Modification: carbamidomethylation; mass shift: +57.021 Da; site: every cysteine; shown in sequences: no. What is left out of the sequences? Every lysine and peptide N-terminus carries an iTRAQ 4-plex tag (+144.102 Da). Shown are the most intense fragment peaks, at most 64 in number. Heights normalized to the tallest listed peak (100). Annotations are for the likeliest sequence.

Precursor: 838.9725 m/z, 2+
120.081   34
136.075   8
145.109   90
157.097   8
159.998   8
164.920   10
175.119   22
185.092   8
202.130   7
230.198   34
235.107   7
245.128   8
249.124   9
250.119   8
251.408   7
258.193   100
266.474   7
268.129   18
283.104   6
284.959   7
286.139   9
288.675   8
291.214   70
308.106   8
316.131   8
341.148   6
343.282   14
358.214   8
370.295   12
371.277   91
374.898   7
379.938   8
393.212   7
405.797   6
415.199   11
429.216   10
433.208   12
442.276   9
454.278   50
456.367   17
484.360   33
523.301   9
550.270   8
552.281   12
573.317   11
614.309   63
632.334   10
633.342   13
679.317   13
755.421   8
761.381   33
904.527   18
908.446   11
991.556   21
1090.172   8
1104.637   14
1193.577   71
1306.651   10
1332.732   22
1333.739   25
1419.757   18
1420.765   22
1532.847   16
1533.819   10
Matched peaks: 291.214 [y1 +K]; 454.278 [y2 +Y]; 614.309 [y3 +C]; 761.381 [y4 +F]; 908.446 [y5 +F]; 1193.577 [y8 +PST]; 1306.651 [y9 +L]; 1419.757 [y10 +L]; 258.193 [b1 +L]; 371.277 [b2 +L]; 484.360 [b3 +L]; 230.198 [a1]; 343.282 [a2]; 456.367 [a3]; 157.097 [int PS-CO]; 185.092 [int PS]; 249.124 [int TF]; 268.129 [int PST-H2O]; 286.139 [int PST]; 308.106 [int FC]; 433.208 [int PSTF]; 120.081 [Imm-F]; 136.075 [Imm-Y]; 145.109 [intact tag]; 1420.765 [y10 M+1]
Matches:
* LLLPSTFFCYK (prob. 99%)
Chemical formula: C76[13C]6H125N15[15N]2O18S | Precursor error: +3.2 ppm | Share of listed intensity explained: 67% | From protein: E3 SUMO-protein ligase RanBP2 (Ranbp2, Q9ERU9) | Protein positions: 2488-2498 | Organism: Mus musculus | Observed mass: 1675.930 Da

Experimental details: The origin of the sample is Mus musculus. Experimental condition: material: sperm; itraq mix: Cmtm4 knockout and wild type. Enzymatic digestion was performed using trypsin. Recorded on Q Exactive.